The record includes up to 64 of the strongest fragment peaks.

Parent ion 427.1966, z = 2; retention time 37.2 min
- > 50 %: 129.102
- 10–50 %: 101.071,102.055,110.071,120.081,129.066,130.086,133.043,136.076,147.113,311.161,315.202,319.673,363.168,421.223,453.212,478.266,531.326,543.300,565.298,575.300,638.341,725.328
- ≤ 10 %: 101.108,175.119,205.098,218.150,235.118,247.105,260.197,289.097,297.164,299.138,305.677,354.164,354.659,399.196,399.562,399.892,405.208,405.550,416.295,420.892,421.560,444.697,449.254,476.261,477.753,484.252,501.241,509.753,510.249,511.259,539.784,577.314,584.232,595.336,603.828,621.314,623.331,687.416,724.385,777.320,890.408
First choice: GAC(+57.02)SYPAK (very high)
Mods: carbamidomethylation on C3
Calculated monoisotopic mass: 852.3800 Da
Precursor mass error: -1.6 ppm
Cleavages seen: 6 of 7
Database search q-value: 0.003
Residues whose order the peaks leave open: G1-A2
Fragment matches:
* 101.071 = a2
* 101.108 = imm. K
* 129.066 = b2
* 129.102 = y1-H2O
* 130.086 = y1-NH3
* 133.043 = imm. C(cam)
* 136.076 = imm. Y
* 147.113 = y1
* 218.150 = y2
* 289.097 = b3
* 315.202 = y3
* 354.164 = y6-H2O²⁺
* 354.659 = y6-NH3²⁺
* 363.168 = y6²⁺
* 478.266 = y4
* 565.298 = y5
* 725.328 = y6

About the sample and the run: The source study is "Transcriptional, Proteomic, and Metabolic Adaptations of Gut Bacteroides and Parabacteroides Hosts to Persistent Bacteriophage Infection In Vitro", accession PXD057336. Digested with trypsin. Instrument = Orbitrap Exploris 480; fragmentation = HCD.